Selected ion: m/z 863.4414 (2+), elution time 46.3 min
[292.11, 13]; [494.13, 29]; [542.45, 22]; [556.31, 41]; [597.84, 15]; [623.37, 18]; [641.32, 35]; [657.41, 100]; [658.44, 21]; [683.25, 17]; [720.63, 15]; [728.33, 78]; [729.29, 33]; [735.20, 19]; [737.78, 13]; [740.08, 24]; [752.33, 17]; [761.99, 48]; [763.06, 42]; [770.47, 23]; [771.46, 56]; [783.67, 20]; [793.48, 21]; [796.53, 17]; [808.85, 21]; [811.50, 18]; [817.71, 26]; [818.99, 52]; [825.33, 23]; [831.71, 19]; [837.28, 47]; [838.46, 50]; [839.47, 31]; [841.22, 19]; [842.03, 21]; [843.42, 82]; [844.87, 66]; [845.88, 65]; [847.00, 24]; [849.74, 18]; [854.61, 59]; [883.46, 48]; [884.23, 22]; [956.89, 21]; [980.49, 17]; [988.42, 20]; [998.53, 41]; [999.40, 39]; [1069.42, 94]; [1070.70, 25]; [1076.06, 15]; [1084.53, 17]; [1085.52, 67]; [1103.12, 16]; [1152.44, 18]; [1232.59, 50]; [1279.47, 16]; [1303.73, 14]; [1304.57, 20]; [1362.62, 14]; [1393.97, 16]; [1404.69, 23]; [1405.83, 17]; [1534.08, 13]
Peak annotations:
m/z 494.13: b5
m/z 623.37: b6-H2O
m/z 641.32: b6
m/z 657.41: y6
m/z 658.44: y6 M+1
m/z 728.33: y7
m/z 729.29: y7 M+1
m/z 752.33: b7-H2O
m/z 770.47: b7
m/z 771.46: y14++
m/z 843.42: y8
m/z 854.61: precursor-H2O++
m/z 883.46: b8
m/z 980.49: b9-H2O
m/z 998.53: b9
m/z 1069.42: b10
m/z 1085.52: y10
m/z 1232.59: y11
m/z 1303.73: y12
m/z 1404.69: y13
m/z 1405.83: y13 M+1
Matches:
  ALHTAFELDAPARQGE: 0.99
Molecular formula: C75H116N22O25
Monoisotopic mass: 1724.8482 Da
Explained intensity: 46%
Bonds covered: 9 of 15
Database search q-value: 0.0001
Order not fixed by the main ion series: A1-L2, P11-E16

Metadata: The sample: organism: Azotobacter chroococcum; strain: NCIMB 8003; material: cells. Enzymatic digestion was performed using trypsin. Mass spectrometer: Orbitrap Fusion. Fragmentation method: CID. Fragment masses are of low resolution, good to about 0.5 m/z.